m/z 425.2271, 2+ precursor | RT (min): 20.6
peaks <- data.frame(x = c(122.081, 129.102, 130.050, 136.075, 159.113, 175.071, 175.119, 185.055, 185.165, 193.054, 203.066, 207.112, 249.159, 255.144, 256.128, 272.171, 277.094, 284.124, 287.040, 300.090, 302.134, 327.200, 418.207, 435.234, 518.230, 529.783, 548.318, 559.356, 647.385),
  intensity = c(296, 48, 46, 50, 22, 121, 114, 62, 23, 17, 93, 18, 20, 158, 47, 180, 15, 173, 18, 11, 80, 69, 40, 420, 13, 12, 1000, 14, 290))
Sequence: DSVLYPR
Match confidence: 99%
Modified residues: none
Molecular formula: C38H60N10O12
Precursor mass error: +0.5 ppm
Matched intensity: 80%
Backbone bonds with an ion: 5 of 6
From protein: asparagine--tRNA ligase (SS50377_19020, V6LAQ9)
Residues: 495-501
Measured neutral mass: 848.440 Da
Marked peaks: 175.119: y1, 272.171: y2, 435.234: y3, 548.318: y4, 647.385: y5, 203.066: b2, 302.134: b3, 255.144: y2-NH3, 418.207: y3-NH3, 185.055: b2-H2O, 284.124: b3-H2O, 175.071: a2, 136.075: imm Y

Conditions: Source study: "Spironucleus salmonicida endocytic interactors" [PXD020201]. Sample: Spironucleus salmonicida. Experimental condition: extract: native anti-HA co-immunoprecipitation eluate. Protease used: trypsin. Recorded on Orbitrap Fusion Lumos.